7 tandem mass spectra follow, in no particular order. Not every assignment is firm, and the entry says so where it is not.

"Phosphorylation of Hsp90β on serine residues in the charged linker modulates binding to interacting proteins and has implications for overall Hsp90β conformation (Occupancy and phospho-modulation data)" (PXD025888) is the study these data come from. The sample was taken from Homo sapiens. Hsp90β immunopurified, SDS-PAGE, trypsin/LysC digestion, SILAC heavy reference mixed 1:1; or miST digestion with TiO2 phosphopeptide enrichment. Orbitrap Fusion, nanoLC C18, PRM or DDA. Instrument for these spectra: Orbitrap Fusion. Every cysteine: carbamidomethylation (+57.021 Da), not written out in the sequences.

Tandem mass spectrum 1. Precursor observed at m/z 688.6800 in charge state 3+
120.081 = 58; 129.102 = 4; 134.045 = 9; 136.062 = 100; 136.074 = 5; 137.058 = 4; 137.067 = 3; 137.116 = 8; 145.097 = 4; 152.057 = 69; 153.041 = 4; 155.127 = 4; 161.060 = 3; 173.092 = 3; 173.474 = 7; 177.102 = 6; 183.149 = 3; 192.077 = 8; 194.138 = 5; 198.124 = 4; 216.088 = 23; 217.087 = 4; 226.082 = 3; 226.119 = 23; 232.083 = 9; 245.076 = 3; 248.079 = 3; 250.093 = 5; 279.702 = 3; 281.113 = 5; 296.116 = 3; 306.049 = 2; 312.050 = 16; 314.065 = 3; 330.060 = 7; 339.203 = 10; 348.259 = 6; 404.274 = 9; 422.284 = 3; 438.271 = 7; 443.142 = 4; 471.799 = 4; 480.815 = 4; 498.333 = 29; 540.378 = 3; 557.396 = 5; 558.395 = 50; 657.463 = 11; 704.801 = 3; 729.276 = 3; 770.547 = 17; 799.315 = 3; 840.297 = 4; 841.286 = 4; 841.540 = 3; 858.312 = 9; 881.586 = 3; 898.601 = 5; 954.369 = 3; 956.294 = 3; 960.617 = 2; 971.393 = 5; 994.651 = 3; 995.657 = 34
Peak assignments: {"y1+ +K(+8)": 155.127, "y3+ +GK(+8)": 348.259, "y5+ +PI": 558.395, "y5++": 279.702, "y6+ +V": 657.463, "y7+ +L": 770.547, "y8+ +Q": 898.601, "y9+ +P": 995.657, "y9++": 498.333, "b2+ +AT": 173.092, "b8+": 956.294, "y1-H2O+": 137.116, "y8-NH3+": 881.586, "b7-H3PO4+": 729.276, "b8-H3PO4+": 858.312, "b9-H3PO4+": 971.393, "a2+": 145.097, "IPQ internal": 339.203, "PIGK(+8) internal": 404.274, "PQLV internal": 438.271}
Best match: ATNES(ph)EDEIPQLVPIGK(+8)K(+8) [95%]
Explained intensity: 33% | Bonds covered: 9 of 17

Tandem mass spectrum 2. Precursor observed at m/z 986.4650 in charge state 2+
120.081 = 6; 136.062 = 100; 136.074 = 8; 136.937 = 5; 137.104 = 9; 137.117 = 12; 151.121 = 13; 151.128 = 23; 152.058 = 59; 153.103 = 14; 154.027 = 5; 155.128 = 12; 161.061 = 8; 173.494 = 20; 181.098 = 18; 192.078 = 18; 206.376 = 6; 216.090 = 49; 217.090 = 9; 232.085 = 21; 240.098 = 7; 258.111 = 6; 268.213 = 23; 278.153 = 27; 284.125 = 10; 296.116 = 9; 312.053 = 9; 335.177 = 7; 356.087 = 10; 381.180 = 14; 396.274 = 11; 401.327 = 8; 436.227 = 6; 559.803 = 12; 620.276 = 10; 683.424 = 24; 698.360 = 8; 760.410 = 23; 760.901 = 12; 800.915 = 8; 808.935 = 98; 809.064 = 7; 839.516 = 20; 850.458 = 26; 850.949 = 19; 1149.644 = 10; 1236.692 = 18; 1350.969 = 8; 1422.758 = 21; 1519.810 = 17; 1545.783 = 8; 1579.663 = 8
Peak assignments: {"y1+ +K(+8)": 155.128, "y2+ +L": 268.213, "y3+ +Q": 396.274, "y6+ +SSL": 683.424, "y8+ +GV": 839.516, "y10+ +YF": 1149.644, "y11+ +S": 1236.692, "y13+ +GE": 1422.758, "y14+ +P": 1519.810, "y14++": 760.410, "y15++ +P": 808.935, "b3+ +S(ph)ST": 356.087, "y1-H2O+": 137.117, "y16-H2O++": 850.458, "y16-NH3++": 850.949, "b3-H3PO4+": 258.111, "PGE internal": 284.125, "PPGE internal": 381.180, "immonium F": 120.081, "immonium Y": 136.074, "y14++ isotope": 760.901}
Best match: S(ph)STPPGESYFGVSSLQLK(+8) [40%] / SST(ph)PPGESYFGVSSLQLK(+8) [40%] / SS(ph)TPPGESYFGVSSLQLK(+8) [20%]

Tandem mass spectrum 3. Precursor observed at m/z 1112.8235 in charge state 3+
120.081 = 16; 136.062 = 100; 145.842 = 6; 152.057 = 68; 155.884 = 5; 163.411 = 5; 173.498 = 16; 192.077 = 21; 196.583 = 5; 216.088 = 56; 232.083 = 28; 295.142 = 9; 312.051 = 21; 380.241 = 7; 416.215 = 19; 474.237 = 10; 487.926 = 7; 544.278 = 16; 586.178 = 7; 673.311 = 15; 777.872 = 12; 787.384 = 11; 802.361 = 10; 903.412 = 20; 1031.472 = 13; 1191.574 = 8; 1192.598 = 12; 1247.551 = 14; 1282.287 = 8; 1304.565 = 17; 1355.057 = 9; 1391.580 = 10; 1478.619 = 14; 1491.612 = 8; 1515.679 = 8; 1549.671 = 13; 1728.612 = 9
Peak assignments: nothing assigned
Best match: unassigned

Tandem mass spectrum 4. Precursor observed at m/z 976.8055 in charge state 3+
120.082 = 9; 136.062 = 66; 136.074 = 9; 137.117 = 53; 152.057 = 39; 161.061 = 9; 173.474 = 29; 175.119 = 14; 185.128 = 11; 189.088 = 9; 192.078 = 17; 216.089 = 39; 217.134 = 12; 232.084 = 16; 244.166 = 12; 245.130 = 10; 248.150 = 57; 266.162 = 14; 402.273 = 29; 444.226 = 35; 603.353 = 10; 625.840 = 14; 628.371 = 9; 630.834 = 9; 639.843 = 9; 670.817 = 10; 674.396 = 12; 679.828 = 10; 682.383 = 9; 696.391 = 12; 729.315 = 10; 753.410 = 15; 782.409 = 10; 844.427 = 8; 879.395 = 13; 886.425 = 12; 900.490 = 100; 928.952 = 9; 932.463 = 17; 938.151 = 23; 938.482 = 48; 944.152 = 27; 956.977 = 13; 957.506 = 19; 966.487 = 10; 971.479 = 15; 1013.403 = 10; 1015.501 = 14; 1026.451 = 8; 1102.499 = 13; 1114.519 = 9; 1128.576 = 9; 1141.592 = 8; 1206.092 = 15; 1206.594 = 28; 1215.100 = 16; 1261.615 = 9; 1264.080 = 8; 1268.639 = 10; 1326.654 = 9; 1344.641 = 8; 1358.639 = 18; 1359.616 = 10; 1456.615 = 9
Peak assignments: {"y1+ +R(+10)": 185.128, "y5+": 603.353, "y6+ +A": 674.396, "y8+ +PE": 900.490, "y9+ +D": 1015.501, "y23++": 1264.080, "b2+ +K(+8)E": 266.162, "b3+ +K(+8)": 402.273, "b5+ +PE": 628.371, "b11++": 639.843, "b12++ +L": 696.391, "b13++ +N": 753.410, "y12-H3PO4+": 1268.639, "y23-H3PO4++": 1215.100, "b2-H2O+": 248.150, "b11-H2O++": 630.834, "p-H3PO4+++": 944.152, "immonium F": 120.082}
Best match: K(+8)EK(+8)PELSEPSHLNGPSS(ph)DPEAAFLSR(+10) [65%] / K(+8)EK(+8)PELSEPSHLNGPS(ph)SDPEAAFLSR(+10) [35%]

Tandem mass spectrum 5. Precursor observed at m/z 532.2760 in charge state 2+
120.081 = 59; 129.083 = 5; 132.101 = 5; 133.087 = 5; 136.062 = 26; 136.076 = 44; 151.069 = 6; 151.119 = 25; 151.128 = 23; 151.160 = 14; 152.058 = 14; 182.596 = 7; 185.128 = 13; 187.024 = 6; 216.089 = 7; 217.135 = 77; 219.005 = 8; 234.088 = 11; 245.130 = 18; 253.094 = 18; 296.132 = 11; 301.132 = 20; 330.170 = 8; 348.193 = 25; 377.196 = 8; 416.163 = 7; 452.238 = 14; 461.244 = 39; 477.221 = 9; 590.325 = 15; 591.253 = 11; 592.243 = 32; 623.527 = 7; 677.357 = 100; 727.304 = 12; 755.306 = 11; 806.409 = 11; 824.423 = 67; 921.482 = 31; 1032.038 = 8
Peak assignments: {"y1+ +R(+10)": 185.128, "y2+ +Y": 348.193, "y4+ +LE": 590.325, "y5+ +S": 677.357, "y6+ +F": 824.423, "y7+ +P": 921.482, "y7++": 461.244, "y5-H2O++": 330.170, "y6-H2O+": 806.409, "y7-H2O++": 452.238, "PF-CO internal": 217.135, "PF internal": 245.130, "immonium F": 120.081, "immonium Y": 136.076}
Best match: AAPFSLEYR(+10) [99%]
Explained intensity: 62% | Bonds covered: 6 of 8

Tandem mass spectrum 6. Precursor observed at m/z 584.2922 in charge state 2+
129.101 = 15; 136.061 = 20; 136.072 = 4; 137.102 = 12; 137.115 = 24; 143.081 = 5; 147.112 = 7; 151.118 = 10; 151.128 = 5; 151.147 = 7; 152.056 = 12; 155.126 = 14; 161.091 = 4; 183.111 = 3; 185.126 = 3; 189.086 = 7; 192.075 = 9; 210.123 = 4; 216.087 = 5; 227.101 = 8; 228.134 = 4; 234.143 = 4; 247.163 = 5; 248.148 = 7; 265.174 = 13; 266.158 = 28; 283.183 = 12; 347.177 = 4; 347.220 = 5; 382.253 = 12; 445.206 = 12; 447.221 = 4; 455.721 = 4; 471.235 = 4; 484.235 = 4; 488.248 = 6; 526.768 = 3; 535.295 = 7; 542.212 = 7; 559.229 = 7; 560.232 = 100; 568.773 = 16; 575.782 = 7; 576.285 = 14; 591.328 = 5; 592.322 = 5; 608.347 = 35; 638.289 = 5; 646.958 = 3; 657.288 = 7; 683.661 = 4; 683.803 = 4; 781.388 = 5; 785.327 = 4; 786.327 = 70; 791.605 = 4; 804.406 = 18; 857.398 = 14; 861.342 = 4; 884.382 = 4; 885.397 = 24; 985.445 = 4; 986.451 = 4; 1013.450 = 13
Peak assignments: {"y1+ +K(+8)": 155.126, "y2+ +Q": 283.183, "y3+ +V": 382.253, "y5+ +PE": 608.347, "b3+ +R(+10)YD": 445.206, "b4+ +D": 560.232, "b5+ +P": 657.288, "b6+ +E": 786.327, "b7+ +V": 885.397, "b8+ +Q": 1013.450, "y1-H2O+": 137.115, "y2-H2O+": 265.174, "y2-NH3+": 266.158, "a7+": 857.398, "a8+": 985.445, "p-NH3++": 575.782, "PE internal": 227.101, "VQ internal": 228.134, "a8+ isotope": 986.451}
Best match: R(+10)YDDPEVQK(+8) [99%]
Explained intensity: 57% | Bonds covered: 6 of 8

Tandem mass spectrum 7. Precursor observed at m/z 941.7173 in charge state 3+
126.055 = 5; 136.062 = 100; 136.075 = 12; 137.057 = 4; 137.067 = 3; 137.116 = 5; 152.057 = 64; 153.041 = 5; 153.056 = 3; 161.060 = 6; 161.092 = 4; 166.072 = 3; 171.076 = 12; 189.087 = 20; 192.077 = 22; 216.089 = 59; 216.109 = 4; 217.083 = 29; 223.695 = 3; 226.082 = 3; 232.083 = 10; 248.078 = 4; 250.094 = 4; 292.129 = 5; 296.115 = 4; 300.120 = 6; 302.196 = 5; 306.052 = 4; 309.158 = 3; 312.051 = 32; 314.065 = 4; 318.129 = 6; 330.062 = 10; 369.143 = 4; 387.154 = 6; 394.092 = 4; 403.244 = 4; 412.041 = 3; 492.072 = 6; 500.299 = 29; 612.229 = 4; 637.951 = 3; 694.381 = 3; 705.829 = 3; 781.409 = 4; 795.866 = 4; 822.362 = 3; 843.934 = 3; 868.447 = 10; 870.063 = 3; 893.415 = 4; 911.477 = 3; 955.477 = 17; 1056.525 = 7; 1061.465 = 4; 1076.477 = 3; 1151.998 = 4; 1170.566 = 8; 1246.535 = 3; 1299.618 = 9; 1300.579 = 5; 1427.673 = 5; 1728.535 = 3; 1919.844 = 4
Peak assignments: {"y2+ +FK(+8)": 302.196, "y3+ +T": 403.244, "y4+ +P": 500.299, "y6+ +GH": 694.381, "y7+ +S": 781.409, "y8+ +S": 868.447, "y9+ +S": 955.477, "y10+ +T": 1056.525, "y11+ +N": 1170.566, "y12+ +E": 1299.618, "y13+ +Q": 1427.673, "y14++ +Y": 795.866, "b2+ +SE": 217.083, "b3+ +T": 318.129, "y1-H2O+": 137.116, "y13-NH3++": 705.829, "b3-H2O+": 300.120, "b4-H2O+": 387.154, "a2+": 189.087, "immonium Y": 136.075}
Best match: SETSTS(ph)DNTETYQENTSSSGHPTFK(+8) [40%] / SETS(ph)TSDNTETYQENTSSSGHPTFK(+8) [30%] / SETSTSDNT(ph)ETYQENTSSSGHPTFK(+8) [10%] / SETST(ph)SDNTETYQENTSSSGHPTFK(+8) [10%]